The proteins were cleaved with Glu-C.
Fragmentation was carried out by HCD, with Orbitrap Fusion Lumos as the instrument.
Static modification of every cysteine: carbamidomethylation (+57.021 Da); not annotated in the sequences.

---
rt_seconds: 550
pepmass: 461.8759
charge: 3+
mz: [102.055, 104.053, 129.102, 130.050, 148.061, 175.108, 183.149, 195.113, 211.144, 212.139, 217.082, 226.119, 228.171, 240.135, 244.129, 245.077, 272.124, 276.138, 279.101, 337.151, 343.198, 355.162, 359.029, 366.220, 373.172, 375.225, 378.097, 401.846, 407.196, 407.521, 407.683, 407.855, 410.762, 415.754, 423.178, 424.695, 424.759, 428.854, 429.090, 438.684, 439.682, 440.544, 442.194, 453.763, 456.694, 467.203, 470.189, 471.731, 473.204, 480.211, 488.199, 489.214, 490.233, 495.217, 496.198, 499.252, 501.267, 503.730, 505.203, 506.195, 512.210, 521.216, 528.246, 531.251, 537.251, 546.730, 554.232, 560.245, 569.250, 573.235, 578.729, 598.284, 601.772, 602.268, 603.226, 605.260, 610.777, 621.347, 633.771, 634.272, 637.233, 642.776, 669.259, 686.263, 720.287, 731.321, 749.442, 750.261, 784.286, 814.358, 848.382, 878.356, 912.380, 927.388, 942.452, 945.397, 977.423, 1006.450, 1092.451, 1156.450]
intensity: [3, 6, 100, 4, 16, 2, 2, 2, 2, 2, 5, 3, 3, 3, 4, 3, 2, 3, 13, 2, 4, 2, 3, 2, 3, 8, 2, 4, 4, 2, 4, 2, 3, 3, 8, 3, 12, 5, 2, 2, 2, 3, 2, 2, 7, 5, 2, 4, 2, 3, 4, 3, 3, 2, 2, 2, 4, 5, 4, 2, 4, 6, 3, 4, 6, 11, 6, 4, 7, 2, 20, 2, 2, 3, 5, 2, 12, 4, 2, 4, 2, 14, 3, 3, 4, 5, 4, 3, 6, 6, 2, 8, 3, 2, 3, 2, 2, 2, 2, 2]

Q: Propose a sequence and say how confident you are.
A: VKDEKDDM(+15.99)KME
Certainty: confident, 99%

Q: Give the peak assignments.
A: {"102.055": "immonium E", "104.053": "immonium M", "130.050": "y1-H2O", "148.061": "y1", "211.144": "b2-NH3", "228.171": "b2", "279.101": "y2", "343.198": "b3", "355.162": "KDE-H2O internal", "373.172": "KDE internal", "378.097": "DDM(+15.99) internal", "407.196": "y3", "424.695": "y7-CH4SO++", "428.854": "y10+++", "440.544": "parent-CH4SO+++", "456.694": "y7++", "480.211": "b8-H2O++", "488.199": "DEKD internal", "489.214": "b8++", "490.233": "y4-CH4SO", "501.267": "KDEK internal", "506.195": "KDDM(+15.99) internal", "512.210": "y8-H2O++", "521.216": "y8++", "546.730": "y9-CH4SO++", "554.232": "y4", "578.729": "y9++", "605.260": "y5-CH4SO", "610.777": "y10-CH4SO++", "633.771": "y10-H2O++", "642.776": "y10++", "669.259": "y5", "720.287": "y6-CH4SO", "784.286": "y6", "848.382": "y7-CH4SO", "912.380": "y7", "977.423": "b8", "1092.451": "y9-CH4SO", "1156.450": "y9"}